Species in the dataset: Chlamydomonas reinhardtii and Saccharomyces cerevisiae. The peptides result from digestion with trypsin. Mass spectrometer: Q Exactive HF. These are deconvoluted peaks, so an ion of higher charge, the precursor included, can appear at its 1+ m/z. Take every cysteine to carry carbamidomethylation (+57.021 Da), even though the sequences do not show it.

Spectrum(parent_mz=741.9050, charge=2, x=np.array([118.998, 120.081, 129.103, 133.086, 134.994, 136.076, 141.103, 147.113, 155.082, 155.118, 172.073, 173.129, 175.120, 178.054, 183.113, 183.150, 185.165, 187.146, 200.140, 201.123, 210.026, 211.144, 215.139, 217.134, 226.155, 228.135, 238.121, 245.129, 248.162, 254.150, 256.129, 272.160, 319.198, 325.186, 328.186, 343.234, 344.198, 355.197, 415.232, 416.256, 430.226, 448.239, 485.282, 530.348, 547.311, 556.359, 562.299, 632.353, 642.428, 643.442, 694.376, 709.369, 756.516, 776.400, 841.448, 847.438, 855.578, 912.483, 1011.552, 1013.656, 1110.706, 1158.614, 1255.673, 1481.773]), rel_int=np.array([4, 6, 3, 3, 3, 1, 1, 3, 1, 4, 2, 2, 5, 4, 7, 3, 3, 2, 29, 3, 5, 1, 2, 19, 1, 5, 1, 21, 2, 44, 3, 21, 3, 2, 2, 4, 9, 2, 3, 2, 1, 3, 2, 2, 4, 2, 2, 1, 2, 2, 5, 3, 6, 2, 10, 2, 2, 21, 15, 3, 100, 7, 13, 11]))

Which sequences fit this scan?
NLPFVAFFVEATK
Match probability: 0.99
Close rivals: none

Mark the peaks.
120.08 = imm F | 129.10 = y1-H2O | 147.11 = y1 | 200.14 = a2 | 228.14 = b2 | 248.16 = y2 | 319.20 = y3 | 325.19 = b3 | 344.20 = internal PFV | 415.23 = internal PFVA | 430.23 = y4-H2O | 448.24 = y4 | 547.31 = y5 | 694.38 = y6 | 709.37 = internal PFVAFF | 841.45 = y7 | 912.48 = y8 | 1011.55 = y9 | 1158.61 = y10 | 1255.67 = y11

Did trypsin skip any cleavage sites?
No missed sites.

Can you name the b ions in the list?
b2 and b3.